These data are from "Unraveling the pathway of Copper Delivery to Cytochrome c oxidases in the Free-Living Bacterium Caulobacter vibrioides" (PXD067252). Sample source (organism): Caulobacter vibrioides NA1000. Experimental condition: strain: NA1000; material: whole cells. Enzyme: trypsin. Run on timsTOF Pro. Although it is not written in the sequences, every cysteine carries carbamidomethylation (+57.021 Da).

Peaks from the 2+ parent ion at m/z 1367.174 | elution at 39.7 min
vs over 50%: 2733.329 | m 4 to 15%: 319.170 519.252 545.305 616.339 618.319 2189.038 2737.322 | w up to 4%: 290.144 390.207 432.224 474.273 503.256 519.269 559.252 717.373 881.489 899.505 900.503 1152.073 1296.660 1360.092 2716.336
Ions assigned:
319.170 → y3+ +SGR
390.207 → y4+ +A
519.252 → y5+ +E
618.319 → y6+ +V
2189.038 → y22+
432.224 → b5+
545.305 → b6+ +I
616.339 → b7+ +A
899.505 → b10+ +PSV
881.489 → b10-H2O+
2733.329 → p+
Possible peptides:
- AAAFAIAPSVTIDNDASNDATVVEASGR 90%
Monoisotopic mass: 2732.3253 Da | Bond coverage: 8 of 27 | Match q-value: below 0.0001 | Source protein: Bifunctional uridylyltransferase/uridylyl-removing enzyme (glnD, B8GWX0) | Species: Caulobacter vibrioides | Precursor neutral mass: 2732.333 Da | Residues whose order the peaks leave open: A1-A5, P8-V10, T11-V22, S26-R28